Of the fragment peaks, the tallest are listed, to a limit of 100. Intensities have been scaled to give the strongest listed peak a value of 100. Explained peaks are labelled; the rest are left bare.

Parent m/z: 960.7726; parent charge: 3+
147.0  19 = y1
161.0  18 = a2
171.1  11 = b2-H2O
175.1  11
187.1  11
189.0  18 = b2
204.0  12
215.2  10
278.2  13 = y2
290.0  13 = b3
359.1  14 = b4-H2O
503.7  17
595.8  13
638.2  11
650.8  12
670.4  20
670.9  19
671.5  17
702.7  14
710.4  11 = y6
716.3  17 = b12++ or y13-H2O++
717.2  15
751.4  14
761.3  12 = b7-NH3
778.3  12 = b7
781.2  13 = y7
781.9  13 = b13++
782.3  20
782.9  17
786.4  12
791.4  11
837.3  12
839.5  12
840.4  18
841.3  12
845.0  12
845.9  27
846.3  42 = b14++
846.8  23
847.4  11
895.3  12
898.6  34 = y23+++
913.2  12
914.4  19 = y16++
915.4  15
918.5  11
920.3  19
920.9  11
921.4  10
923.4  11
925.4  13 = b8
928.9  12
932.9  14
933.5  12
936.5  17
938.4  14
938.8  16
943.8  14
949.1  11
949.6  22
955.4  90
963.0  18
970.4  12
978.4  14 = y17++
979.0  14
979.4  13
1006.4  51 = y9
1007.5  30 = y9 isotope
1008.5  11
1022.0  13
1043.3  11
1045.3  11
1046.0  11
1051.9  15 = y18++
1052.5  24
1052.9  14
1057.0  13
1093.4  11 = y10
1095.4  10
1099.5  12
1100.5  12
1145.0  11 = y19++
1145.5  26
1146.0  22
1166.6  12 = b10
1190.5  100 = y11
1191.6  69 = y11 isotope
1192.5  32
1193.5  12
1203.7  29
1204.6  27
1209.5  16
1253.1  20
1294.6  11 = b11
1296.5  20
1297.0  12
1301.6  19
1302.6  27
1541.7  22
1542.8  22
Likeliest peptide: GMTSSQWFKIQHMQPSPQAC[+57.0215]NSAMK
ID confidence: confident, 99%
Elemental formula: C122H190N36O37S4
Theoretical neutral mass: 2879.2975 Da
Bond coverage: 16 of 24
Protein: Ribonuclease 7 (RNASE7, Q9H1E1)
Protein positions: 32-56
Observed mass: 2879.296 Da
Residues the ladder does not order: G1-M2, S4-Q6, H12-M13, P17-Q18, C20-A23

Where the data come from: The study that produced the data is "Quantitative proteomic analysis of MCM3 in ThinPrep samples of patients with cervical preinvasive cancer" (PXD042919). Taxonomy: Homo sapiens. Recorded for this sample: material: cervical cytology cells (ThinPrep liquid-based sample); method: Orbitrap Fusion, DDA. The protease here was trypsin. MS2 resolution: low (0.5 m/z tolerance).